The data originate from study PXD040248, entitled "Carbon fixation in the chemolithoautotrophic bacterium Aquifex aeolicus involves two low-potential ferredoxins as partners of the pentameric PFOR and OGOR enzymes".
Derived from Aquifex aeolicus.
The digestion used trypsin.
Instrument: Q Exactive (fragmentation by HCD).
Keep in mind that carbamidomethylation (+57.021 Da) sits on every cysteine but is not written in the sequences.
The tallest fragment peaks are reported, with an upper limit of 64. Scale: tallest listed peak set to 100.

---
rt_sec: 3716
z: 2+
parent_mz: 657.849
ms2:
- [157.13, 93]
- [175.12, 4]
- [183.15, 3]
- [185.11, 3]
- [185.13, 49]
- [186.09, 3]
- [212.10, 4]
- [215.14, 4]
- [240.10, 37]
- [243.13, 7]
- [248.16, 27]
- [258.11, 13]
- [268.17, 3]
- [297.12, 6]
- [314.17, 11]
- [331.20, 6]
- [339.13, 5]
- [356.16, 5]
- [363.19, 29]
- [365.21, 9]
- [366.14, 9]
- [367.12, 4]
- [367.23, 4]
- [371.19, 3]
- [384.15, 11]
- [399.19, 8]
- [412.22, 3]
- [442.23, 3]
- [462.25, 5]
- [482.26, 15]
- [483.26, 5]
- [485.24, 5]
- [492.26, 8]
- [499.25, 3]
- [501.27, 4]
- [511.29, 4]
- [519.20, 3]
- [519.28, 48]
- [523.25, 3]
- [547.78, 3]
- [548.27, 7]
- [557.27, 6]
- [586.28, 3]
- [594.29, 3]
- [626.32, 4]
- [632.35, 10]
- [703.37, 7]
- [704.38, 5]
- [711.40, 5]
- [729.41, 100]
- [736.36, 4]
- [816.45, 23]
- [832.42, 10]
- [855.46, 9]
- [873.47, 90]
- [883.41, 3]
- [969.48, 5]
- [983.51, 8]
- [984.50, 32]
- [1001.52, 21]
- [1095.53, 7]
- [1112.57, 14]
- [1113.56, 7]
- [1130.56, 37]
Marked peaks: y2+ +TK = 248.16; y3+ +D = 363.19; y4+ +V = 462.25; y5+ +G = 519.28; y6+ +L = 632.35; y7+ +P = 729.41; y7++ = 365.21; y8+ +S = 816.45; y9+ +G = 873.47; y10+ +Q = 1001.52; y10++ = 501.27; y11+ +E = 1130.56; b2+ +AI = 185.13; b3+ +E = 314.17; b4+ +Q = 442.23; b5+ +G = 499.25; b6+ +S = 586.28; y7-H2O+ = 711.40; y9-H2O+ = 855.46; y10-H2O+ = 983.51; y10-NH3+ = 984.50; y10-H2O++ = 492.26; y11-NH3++ = 557.27; a2+ = 157.13; int. QG = 186.09; int. IE-CO = 215.14; int. EQ-H2O = 240.10; int. IE = 243.13; int. EQ = 258.11; int. PLG = 268.17; int. PLGV = 367.23; int. IEQ = 371.19; int. PLGVD = 482.26
Ranking: {"AIEQGSPLGVDTK": "99%"}
Mods: none
Monoisotopic mass: 1313.6827 Da
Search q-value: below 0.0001
From protein: Heterodisulfide reductase (hdrD, O67093)
Neutral mass: 1313.683 Da
Order not shown by the fragments: A1-I2, T12-K13